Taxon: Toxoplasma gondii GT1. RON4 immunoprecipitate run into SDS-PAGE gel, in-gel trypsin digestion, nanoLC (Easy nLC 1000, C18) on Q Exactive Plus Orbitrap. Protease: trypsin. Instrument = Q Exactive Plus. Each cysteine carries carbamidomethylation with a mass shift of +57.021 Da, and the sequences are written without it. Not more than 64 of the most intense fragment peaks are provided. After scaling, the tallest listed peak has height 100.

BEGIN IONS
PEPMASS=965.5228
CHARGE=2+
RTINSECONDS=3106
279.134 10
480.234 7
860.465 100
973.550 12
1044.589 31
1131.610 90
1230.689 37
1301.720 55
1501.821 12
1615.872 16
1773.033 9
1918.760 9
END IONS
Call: GASVNSLAVSAIPSVFSAPR [0.90]
Mods: none
Mass error: -0.5 ppm
Bonds covered: 8 of 19
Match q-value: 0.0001
Assigned peaks: 860.465 (y8), 973.550 (y9), 1044.589 (y10), 1131.610 (y11), 1230.689 (y12), 1301.720 (y13), 1501.821 (y15), 1615.872 (y16)